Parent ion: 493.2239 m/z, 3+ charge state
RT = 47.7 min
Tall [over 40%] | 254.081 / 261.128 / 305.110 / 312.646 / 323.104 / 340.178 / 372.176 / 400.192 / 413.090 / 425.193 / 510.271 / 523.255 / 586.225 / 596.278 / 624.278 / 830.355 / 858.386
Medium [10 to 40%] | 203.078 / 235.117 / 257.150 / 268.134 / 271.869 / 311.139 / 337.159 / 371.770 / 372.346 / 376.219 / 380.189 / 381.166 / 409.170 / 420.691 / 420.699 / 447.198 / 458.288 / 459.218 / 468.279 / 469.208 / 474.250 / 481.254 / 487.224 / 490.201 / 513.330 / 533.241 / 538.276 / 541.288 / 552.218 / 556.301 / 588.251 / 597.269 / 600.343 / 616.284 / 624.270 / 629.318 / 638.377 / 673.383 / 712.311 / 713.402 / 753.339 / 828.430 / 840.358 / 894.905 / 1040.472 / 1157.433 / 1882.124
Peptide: DDGKAHFSISNSAE
Match confidence: 0.60
Peak annotations: 312.646: b6²⁺ | 420.691: b8-H2O²⁺ | 459.218: a5 | 469.208: b5-H2O | 487.224: b5 | 596.278: a6 | 624.270: b6 | 753.339: b7-H2O | 840.358: b8-H2O | 858.386: b8 | 1040.472: b10-H2O

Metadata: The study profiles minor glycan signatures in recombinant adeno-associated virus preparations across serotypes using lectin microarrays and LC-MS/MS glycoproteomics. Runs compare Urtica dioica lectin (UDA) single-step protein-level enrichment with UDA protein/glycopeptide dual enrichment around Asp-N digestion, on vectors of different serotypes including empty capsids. Recorded for this sample: organism: adeno-associated virus (recombinant vector); strain: AAV serotype 5; material: purified recombinant AAV vector preparation. The proteins were cleaved with Asp-N. Instrument = timsTOF fleX MALDI-2.